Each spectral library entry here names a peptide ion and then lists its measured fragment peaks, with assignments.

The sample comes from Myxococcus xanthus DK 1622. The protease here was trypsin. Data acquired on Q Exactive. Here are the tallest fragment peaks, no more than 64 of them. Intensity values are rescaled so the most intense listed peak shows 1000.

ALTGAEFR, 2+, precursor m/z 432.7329
70.07 | 94; 72.08 | 1000; 74.06 | 160 = imm T; 84.05 | 150 = imm E-H2O; 84.08 | 44; 86.10 | 938 = imm L/I;
87.06 | 170; 98.06 | 46; 102.06 | 226 = imm E; 115.05 | 188; 120.08 | 271 = imm F; 129.10 | 32;
131.08 | 35 = int TG-CO; 136.08 | 275; 141.07 | 55 = int TG-H2O; 147.11 | 28; 157.13 | 887 = a2; 158.09 | 40 = y1-NH3;
159.08 | 147 = int TG; 171.15 | 634; 175.12 | 221 = y1; 185.13 | 308 = b2; 187.07 | 48; 187.14 | 17 = int LT-CO;
191.12 | 29; 199.07 | 17; 199.14 | 124; 207.11 | 64; 215.14 | 30 = int LT; 217.08 | 34;
219.11 | 30; 227.07 | 17; 230.11 | 29 = int TGA; 235.11 | 158; 254.16 | 39; 263.10 | 89;
271.18 | 31; 277.67 | 36; 286.18 | 29 = b3; 305.16 | 39 = y2-NH3; 322.19 | 207 = y2; 323.65 | 33;
334.14 | 42; 340.67 | 31 = y6 2+; 359.16 | 18; 359.21 | 41; 380.15 | 39; 381.18 | 54;
383.21 | 27; 388.21 | 49 = y7-H2O 2+; 423.73 | 39 = p-H2O 2+; 426.24 | 29; 451.27 | 51; 522.27 | 91 = y4;
554.34 | 177; 579.29 | 287 = y5; 636.31 | 31; 667.34 | 575; 680.34 | 505 = y6; 690.32 | 109;
717.40 | 35; 718.41 | 66; 766.41 | 94; 789.45 | 53
Match confidence: 0.99

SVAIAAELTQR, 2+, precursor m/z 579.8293
84.05 | 55 = imm E-H2O; 84.08 | 50; 86.10 | 716 = imm L/I; 90.06 | 179; 104.05 | 29; 110.07 | 61;
114.09 | 28; 120.08 | 107; 129.10 | 94; 136.08 | 78; 143.08 | 26 = int AA; 143.12 | 26;
157.13 | 366 = int AI-CO; 159.10 | 29; 159.11 | 905 = a2; 169.10 | 26 = b2-H2O; 175.12 | 256 = y1; 183.15 | 27;
185.13 | 227 = int AI; 185.16 | 52; 187.11 | 775 = b2; 199.18 | 126; 201.12 | 29; 203.12 | 79;
204.13 | 31; 213.12 | 53; 222.19 | 82; 227.18 | 34; 235.12 | 29; 243.17 | 31;
256.17 | 83 = int AIA; 258.14 | 935 = b3; 286.15 | 26 = y2-NH3; 303.18 | 31 = y2; 311.23 | 227; 329.18 | 79;
342.15 | 219; 343.23 | 93 = a4; 371.23 | 75 = b4; 382.27 | 101; 385.21 | 27 = int IAAE; 404.22 | 108 = y3;
407.23 | 46; 410.26 | 129; 411.17 | 31; 434.24 | 105; 517.31 | 166 = y4; 522.77 | 76;
534.79 | 32; 538.32 | 30; 549.26 | 32; 561.27 | 26; 570.80 | 31; 620.30 | 150;
646.35 | 197 = y5; 717.39 | 494 = y6; 731.34 | 27; 748.36 | 222; 749.35 | 57; 788.43 | 1000 = y7;
833.39 | 66; 901.51 | 280 = y8; 932.47 | 70; 972.55 | 403 = y9
Match confidence: 0.99

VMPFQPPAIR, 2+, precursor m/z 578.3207
84.05 | 70 = imm Q-NH3; 84.08 | 69; 86.10 | 528 = imm L/I; 90.06 | 209; 101.07 | 135 = imm Q; 102.06 | 43;
104.05 | 65 = imm M; 110.07 | 24; 115.09 | 22; 120.08 | 219 = imm F; 129.10 | 78; 136.08 | 89;
141.10 | 68 = int PA-CO; 147.11 | 22; 155.08 | 24; 155.12 | 357; 169.10 | 77 = int PA; 173.09 | 42;
173.13 | 53; 175.12 | 164 = y1; 183.11 | 63; 183.15 | 57; 187.14 | 44; 199.18 | 23;
201.12 | 77; 203.12 | 393 = a2; 211.14 | 56; 215.14 | 25; 217.13 | 430 = int PF-CO; 231.12 | 103 = b2;
245.13 | 396 = int PF; 249.12 | 53; 262.16 | 54; 267.14 | 96; 274.19 | 127; 276.14 | 53 = int FQ;
277.18 | 49 = y5 2+; 284.19 | 110; 326.18 | 54; 328.17 | 43 = b3; 332.20 | 101; 335.19 | 41;
345.19 | 50; 373.19 | 335 = int PFQ; 395.19 | 22; 413.20 | 58; 454.75 | 24 = y8-NH3 2+; 456.29 | 81 = y4;
463.26 | 135 = y8 2+; 472.28 | 48; 501.28 | 86; 536.32 | 53 = y5-NH3; 553.35 | 1000 = y5; 572.31 | 68;
664.38 | 77 = y6-NH3; 669.36 | 192; 672.40 | 23; 681.40 | 301 = y6; 739.29 | 24; 770.41 | 47;
828.47 | 146 = y7; 842.51 | 37; 854.51 | 186; 925.53 | 474 = y8
Match confidence: 0.99

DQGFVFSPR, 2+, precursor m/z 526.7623
74.06 | 32; 84.05 | 84 = imm Q-NH3; 84.08 | 30; 86.10 | 268; 88.04 | 334 = a1; 90.06 | 70;
98.02 | 39; 101.07 | 33 = imm Q; 104.05 | 31; 112.09 | 31 = imm R-NH3; 115.05 | 62; 120.08 | 282 = imm F;
129.07 | 125; 129.10 | 48; 133.06 | 967; 136.08 | 38; 143.12 | 58; 171.11 | 40;
175.12 | 128 = y1; 177.10 | 49 = int GF-CO; 181.06 | 43; 184.07 | 65; 187.14 | 38; 199.07 | 29;
205.10 | 86 = int GF; 209.06 | 113; 210.04 | 64; 212.14 | 32; 216.10 | 84 = a2; 219.15 | 91 = int FV-CO;
226.08 | 151 = b2-H2O; 227.07 | 317 = b2-NH3; 227.14 | 29; 244.09 | 614 = b2; 247.14 | 84 = int FV; 254.14 | 55;
255.15 | 246 = y2-NH3; 256.15 | 47; 266.08 | 64; 271.16 | 76; 272.17 | 189 = y2; 280.13 | 49;
283.10 | 66 = b3-H2O; 284.09 | 164 = b3-NH3; 298.12 | 66; 301.11 | 445 = b3; 304.16 | 49 = int GFV; 342.18 | 75 = y3-NH3;
359.20 | 223 = y3; 385.15 | 69; 387.20 | 36; 403.16 | 70; 413.14 | 41; 420.19 | 87 = a4;
431.16 | 35 = b4-NH3; 448.18 | 41 = b4; 460.25 | 42 = y8-H2O 2+; 488.26 | 29 = y4-H2O; 506.27 | 629 = y4; 509.24 | 35;
605.34 | 594 = y5; 752.41 | 212 = y6; 809.43 | 1000 = y7; 920.46 | 34 = y8-NH3
Match confidence: 0.99

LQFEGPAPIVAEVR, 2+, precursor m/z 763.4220
110.07 | 184; 120.08 | 601 = imm F; 129.10 | 263; 131.12 | 402; 136.08 | 389; 143.12 | 81 = int VA-CO;
147.11 | 64; 155.08 | 103 = int GP; 157.13 | 86; 159.08 | 56 = int EG-CO; 169.10 | 64 = int PA; 171.11 | 102 = int VA;
175.12 | 300 = y1; 183.15 | 82 = int PI-CO; 185.13 | 119; 185.17 | 71; 187.07 | 65 = int EG; 197.13 | 84;
199.18 | 86; 201.12 | 88; 208.10 | 65; 211.14 | 67 = int PI; 212.10 | 63; 214.16 | 58 = a2;
215.14 | 79; 225.12 | 288 = b2-NH3; 226.12 | 74 = int GPA; 227.18 | 58; 242.15 | 1000 = b2; 244.09 | 102;
249.12 | 96 = int FE-CO; 259.11 | 61 = int FE-H2O; 274.19 | 175 = y2; 276.13 | 58 = int QF; 277.12 | 135 = int FE; 283.14 | 256;
284.12 | 75 = int EGP; 300.16 | 65 = int VAE; 311.14 | 87; 313.11 | 90; 334.14 | 108 = int FEG; 338.18 | 347;
389.22 | 173 = b3; 392.24 | 86 = y7 2+; 397.21 | 68; 474.27 | 124 = y4; 573.34 | 112 = y5; 597.30 | 79;
665.29 | 244; 726.37 | 61; 778.37 | 115; 781.42 | 78; 783.47 | 435 = y7; 925.44 | 168;
951.56 | 513 = y9; 1008.58 | 743 = y10; 1011.47 | 71; 1012.48 | 372; 1025.55 | 89; 1125.55 | 143;
1137.63 | 339 = y11; 1196.59 | 58; 1215.56 | 150; 1284.70 | 539 = y12
Match confidence: 0.99

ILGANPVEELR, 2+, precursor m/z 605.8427
84.08 | 27; 86.10 | 1000 = imm L/I; 87.06 | 66 = imm N; 90.06 | 81; 101.07 | 35 = int GA-CO; 110.07 | 25;
120.08 | 129; 129.07 | 33 = int GA; 129.10 | 38; 136.08 | 96; 147.11 | 23; 155.12 | 24;
169.13 | 73 = int PV-CO; 171.11 | 51 = int LG; 175.12 | 120 = y1; 183.11 | 66; 185.17 | 21; 186.09 | 24 = int AN;
197.13 | 96 = int PV; 199.18 | 590 = a2; 200.14 | 21; 215.14 | 20; 227.18 | 214 = b2; 242.15 | 52 = int LGA;
243.11 | 48 = int GAN; 272.15 | 20; 279.17 | 29; 283.14 | 104; 284.20 | 181 = b3; 288.20 | 98 = y2;
311.14 | 40; 311.17 | 38 = int NPV; 311.23 | 47; 327.24 | 41 = a4; 328.16 | 21; 355.23 | 24 = b4;
356.19 | 63 = int LGAN; 371.71 | 98 = y6 2+; 411.19 | 24; 411.70 | 35; 417.24 | 39 = y3; 424.26 | 43;
428.73 | 34 = y7 2+; 441.28 | 22; 455.21 | 23 = int PVEE; 475.23 | 25; 546.29 | 59 = y4; 560.79 | 25;
645.35 | 83; 669.34 | 23; 710.49 | 23; 729.41 | 23; 742.41 | 526 = y6; 753.36 | 30;
783.37 | 21; 784.37 | 29; 839.43 | 22 = y7-NH3; 856.45 | 212 = y7; 927.50 | 78 = y8; 928.49 | 21;
984.51 | 652 = y9; 1014.54 | 22; 1097.60 | 81 = y10; 1120.57 | 25
Match confidence: 0.99